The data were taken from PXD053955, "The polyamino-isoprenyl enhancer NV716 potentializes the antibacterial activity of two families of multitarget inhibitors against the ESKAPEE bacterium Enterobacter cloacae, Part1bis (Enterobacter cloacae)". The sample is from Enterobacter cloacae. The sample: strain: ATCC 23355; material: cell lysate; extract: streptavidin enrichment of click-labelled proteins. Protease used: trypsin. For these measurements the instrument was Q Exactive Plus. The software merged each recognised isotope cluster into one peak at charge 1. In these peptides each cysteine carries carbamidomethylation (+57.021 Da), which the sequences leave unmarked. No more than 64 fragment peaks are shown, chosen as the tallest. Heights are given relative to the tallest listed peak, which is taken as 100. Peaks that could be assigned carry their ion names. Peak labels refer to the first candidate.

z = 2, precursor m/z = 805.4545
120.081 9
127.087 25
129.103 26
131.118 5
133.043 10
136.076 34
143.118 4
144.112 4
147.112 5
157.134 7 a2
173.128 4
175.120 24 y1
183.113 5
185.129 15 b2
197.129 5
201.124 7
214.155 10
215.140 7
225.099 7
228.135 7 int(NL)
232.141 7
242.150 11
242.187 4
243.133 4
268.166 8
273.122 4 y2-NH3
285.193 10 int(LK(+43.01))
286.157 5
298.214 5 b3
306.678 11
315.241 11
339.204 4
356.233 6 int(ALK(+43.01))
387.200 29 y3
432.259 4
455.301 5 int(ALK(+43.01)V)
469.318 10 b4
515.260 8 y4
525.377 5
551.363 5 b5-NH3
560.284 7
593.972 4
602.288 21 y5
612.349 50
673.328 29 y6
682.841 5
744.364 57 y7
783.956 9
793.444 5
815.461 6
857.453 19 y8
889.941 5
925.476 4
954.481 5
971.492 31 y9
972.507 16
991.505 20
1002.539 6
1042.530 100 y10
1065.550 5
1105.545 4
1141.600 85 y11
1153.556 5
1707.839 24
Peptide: LALK(+43.01)VANLAASQPDR (90%)
Mass error: -0.2 ppm | Explained intensity: 53% | Bonds covered: 12 of 14 | Source protein: Glycine--tRNA ligase beta subunit (glyS, A0AB37VI91) | Residues: 54-68